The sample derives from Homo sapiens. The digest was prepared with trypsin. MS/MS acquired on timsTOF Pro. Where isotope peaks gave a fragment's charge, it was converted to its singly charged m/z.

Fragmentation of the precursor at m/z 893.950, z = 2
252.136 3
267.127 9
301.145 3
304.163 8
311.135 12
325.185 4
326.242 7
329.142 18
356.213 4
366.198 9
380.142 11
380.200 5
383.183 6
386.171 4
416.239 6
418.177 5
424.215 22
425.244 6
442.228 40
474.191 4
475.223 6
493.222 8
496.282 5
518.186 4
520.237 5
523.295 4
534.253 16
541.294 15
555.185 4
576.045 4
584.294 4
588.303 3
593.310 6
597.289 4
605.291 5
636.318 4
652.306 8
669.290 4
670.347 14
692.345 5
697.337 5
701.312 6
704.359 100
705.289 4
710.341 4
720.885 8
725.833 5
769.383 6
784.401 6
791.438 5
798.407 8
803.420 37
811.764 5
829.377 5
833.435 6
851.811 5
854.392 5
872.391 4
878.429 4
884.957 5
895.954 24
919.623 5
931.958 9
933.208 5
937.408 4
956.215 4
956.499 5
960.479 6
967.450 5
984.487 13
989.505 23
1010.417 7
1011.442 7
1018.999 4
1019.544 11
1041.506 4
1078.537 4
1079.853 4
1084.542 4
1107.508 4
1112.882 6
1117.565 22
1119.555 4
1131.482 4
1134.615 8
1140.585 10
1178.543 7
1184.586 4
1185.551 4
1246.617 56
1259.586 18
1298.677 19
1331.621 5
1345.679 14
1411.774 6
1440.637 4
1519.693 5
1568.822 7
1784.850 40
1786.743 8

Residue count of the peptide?
It contains 15 residues.

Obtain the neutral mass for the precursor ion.
1785.885 Da. Working: subtract the proton mass 1.00728 from the m/z, then multiply by 2.

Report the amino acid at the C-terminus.
That is arginine (R).

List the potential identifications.
  EAQLVEQWVGLTEER | 99%

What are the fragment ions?
704.359  y6
1246.617  y10
442.228  b4
803.420  y7
989.505  y8
424.215  b4-H2O
1117.565  y9
329.142  b3
534.253  y4
541.294  b5
1345.679  y11
670.347  b6
984.487  b8
311.135  b3-H2O
1140.585  b10
304.163  y2
798.407  b7
720.885  y12-H2O++
1568.822  y13-H2O
884.957  precursor-H2O++
967.450  b8-NH3
523.295  b5-H2O